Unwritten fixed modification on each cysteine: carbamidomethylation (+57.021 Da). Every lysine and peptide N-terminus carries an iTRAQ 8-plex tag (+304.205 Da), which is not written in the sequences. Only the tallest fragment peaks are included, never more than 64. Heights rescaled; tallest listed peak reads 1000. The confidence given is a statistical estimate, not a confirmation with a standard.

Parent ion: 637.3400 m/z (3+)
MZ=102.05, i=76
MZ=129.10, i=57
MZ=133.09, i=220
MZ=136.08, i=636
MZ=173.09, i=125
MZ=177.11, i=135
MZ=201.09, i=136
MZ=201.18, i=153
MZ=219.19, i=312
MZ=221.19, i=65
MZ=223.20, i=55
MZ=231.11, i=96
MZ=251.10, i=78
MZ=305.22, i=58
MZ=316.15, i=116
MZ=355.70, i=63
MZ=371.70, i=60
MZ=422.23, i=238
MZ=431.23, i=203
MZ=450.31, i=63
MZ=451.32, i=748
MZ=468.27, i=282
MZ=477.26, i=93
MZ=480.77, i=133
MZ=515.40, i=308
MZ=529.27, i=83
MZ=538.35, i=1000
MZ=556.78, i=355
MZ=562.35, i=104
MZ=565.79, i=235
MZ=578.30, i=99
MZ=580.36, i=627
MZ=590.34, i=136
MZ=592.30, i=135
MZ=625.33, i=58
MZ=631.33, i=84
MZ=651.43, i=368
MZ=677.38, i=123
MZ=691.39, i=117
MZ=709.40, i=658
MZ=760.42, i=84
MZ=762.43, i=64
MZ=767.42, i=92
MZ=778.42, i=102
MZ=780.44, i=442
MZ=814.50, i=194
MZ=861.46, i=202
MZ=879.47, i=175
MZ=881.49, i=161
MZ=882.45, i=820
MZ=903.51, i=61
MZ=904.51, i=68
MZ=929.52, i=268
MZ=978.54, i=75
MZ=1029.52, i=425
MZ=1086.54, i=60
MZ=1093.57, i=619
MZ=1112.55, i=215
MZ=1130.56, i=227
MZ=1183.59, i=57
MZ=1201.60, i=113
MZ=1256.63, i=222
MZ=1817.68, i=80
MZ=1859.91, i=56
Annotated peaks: 451.32 y1 +K, 580.36 y2 +E, 709.40 y3 +E, 780.44 y4 +A, 881.49 y5 +T, 468.27 b1 +Y, 767.42 b4 +IEG, 882.45 b5 +D, 1029.52 b6 +F, 1130.56 b7 +T, 1201.60 b8 +A, 562.35 y2-H2O, 691.39 y3-H2O, 762.43 y4-H2O, 1112.55 b7-H2O, 1183.59 b8-H2O, 631.33 parent-H2O+++, 173.09 int. TA, 201.09 int. AE, 102.05 Imm-E, 136.08 Imm-Y, 305.22 cleaved tag
Candidate: YIEGDFTAEEK
Match confidence: very high, 99%
Precursor error: +2.7 ppm; Measured neutral mass: 1908.998 Da; Order not fixed by the main ion series: I2-G4

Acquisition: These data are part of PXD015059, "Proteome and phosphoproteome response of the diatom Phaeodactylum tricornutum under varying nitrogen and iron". The biological source of the sample is Phaeodactylum tricornutum. Sample details: material: cells; fraction: fraction 4. Acquisition was done on LTQ Orbitrap Velos.